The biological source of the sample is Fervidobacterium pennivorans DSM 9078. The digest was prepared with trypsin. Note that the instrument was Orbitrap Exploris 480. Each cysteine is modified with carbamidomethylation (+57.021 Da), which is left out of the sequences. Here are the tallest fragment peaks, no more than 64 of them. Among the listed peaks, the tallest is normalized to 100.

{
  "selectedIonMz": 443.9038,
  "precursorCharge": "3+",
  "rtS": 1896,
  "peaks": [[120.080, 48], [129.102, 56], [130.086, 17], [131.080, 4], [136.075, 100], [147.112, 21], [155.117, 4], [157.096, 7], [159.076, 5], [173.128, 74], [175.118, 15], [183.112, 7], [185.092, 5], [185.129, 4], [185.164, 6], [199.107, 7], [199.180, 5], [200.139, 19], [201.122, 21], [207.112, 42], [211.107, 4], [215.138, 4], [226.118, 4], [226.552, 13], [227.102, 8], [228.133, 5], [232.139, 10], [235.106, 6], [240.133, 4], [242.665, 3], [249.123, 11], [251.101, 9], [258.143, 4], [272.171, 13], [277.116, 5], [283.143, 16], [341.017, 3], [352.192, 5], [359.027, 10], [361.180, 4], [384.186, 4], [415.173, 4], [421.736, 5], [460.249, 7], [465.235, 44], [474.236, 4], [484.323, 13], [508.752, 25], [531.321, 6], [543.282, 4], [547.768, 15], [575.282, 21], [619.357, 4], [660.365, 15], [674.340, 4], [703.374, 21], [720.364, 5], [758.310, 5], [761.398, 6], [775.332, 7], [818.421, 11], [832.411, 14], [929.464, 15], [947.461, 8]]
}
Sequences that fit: {"SLISPEKDVEGR": "99%"}
Elemental formula: C56H96N16O21
Theoretical neutral mass: 1328.6936 Da
Backbone bonds with an ion: 9 of 11
Source protein: Bifunctional protein FolD (folD, H9UE70)
Position in protein: 102-113
Species: Fervidobacterium pennivorans
Precursor neutral mass: 1328.690 Da
Explained peaks: y1 at 175.118, y2 at 232.139, y3 at 361.180, y4 at 460.249, y6 at 703.374, y6²⁺ at 352.192, y7 at 832.411, y8 at 929.464, y8²⁺ at 465.235, y9²⁺ at 508.752, b2 at 201.122, b2-H2O at 183.112, a2 at 173.128